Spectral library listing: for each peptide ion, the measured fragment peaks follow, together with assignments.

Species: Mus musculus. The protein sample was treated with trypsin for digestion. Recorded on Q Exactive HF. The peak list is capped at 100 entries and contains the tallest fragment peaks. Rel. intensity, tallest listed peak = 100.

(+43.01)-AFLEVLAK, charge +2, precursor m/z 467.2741
72.081	3 (immonium V)
81.070	2
83.086	2
86.097	22 (immonium L/I)
87.056	15 (a1)
95.086	2
97.065	2
109.065	1
115.050	14 (b1)
120.081	100 (immonium F)
123.081	3
125.071	1
129.102	10 (y1-H2O)
130.086	4 (y1-NH3)
139.075	2
147.113	12 (y1)
157.134	2 (LA-CO internal)
167.155	4
168.069	3
170.118	2
179.107	1
183.114	2
185.130	1 (LA internal)
185.165	3 (VL-CO internal)
191.118	26
200.139	4 (y2-H2O)
201.123	6 (y2-NH3)
209.117	1
211.108	2 (EV-H2O internal)
213.161	2 (VL internal)
215.139	3 (LE-CO internal)
217.097	3
218.150	19 (y2)
218.723	1
219.113	7
221.154	2
224.095	2
229.119	6 (EV internal)
233.164	7 (FL-CO internal)
243.134	18 (LE internal)
243.155	7
261.160	5 (FL internal)
262.119	12 (b2)
284.198	2 (VLA internal)
301.167	2
324.193	3 (LEV-H2O internal)
331.234	15 (y3)
342.202	18 (LEV internal)
375.204	3 (b3)
390.202	9 (FLE internal)
392.295	5
407.239	1
410.306	4
413.239	4 (EVLA internal)
430.302	14 (y4)
431.232	2
449.255	1
489.271	2 (FLEV internal)
541.334	4 (y5-H2O)
551.295	1
559.346	19 (y5)
619.336	23
651.341	6
672.428	22 (y6)
819.496	1 (y7)
Estimated probability: 90%